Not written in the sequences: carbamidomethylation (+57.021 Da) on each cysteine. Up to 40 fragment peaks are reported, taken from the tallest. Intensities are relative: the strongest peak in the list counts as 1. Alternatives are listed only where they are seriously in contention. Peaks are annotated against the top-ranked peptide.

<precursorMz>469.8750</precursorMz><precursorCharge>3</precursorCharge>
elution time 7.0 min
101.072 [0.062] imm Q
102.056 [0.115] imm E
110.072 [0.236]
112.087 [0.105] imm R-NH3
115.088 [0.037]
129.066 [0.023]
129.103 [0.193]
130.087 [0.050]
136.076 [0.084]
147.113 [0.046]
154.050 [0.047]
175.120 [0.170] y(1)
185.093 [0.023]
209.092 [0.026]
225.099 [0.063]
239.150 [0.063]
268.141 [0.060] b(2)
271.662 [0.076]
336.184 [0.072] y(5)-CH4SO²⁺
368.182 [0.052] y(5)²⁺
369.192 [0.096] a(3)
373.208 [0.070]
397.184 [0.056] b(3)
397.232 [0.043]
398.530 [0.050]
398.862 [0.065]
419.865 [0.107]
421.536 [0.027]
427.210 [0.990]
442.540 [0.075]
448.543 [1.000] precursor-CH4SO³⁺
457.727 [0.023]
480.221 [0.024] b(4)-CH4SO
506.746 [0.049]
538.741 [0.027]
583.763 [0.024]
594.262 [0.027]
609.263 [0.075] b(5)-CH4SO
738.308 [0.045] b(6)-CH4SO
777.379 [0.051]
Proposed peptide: [Gln->pyro-Glu]-QREM[Oxidation]EEQM[Oxidation]RR (0.90)
Elemental formula: C53H90N20O21S2
Monoisotopic mass: 1406.6031 Da
Cleavages seen: 4 of 9
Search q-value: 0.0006
Protein match: Splicing factor, proline- and glutamine-rich (SFPQ, P23246)
Residues: 582-591
Protein's organism: Homo sapiens

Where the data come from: The specimen is from Homo sapiens. Recorded for this sample: strain: HEK293T; material: cell lysate; genotype: transient expression of GFP; treatment: GFP bait (control); medium: DMEM with 10% fetal bovine serum; extract: GFP-Trap pulldown. Peptides were generated by digestion with trypsin. Note that the data were acquired on Orbitrap Fusion Lumos with HCD fragmentation.